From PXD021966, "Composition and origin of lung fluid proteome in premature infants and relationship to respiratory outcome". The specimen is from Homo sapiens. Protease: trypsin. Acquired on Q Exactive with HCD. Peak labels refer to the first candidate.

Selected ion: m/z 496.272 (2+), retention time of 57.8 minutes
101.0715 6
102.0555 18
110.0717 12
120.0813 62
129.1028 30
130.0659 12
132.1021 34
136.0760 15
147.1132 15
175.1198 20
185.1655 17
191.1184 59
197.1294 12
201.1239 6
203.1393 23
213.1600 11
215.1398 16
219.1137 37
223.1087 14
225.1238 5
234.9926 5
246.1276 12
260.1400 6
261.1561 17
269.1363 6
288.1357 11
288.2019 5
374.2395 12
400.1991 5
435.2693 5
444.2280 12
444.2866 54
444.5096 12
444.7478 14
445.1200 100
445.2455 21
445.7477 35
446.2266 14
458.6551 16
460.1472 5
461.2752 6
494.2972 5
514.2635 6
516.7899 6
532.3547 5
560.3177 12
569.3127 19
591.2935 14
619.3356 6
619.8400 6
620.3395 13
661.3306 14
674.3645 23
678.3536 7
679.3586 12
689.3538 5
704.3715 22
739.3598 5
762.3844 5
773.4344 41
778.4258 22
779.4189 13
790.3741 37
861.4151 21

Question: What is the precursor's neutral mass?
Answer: Computed: 990.529 Da. Method: (m/z − 1.00728) × 2.

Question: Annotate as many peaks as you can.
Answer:
147.1132  y1 +K
261.1561  y2 +N
374.2395  y3 +I
560.3177  y4 +W
674.3645  y5 +N
773.4344  y6 +V
219.1137  b2 +AF
129.1028  y1-18
191.1184  a2
400.1991  int. VNW
120.0813  imm. F

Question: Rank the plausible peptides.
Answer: AFVNWINK
Assignment confidence: firm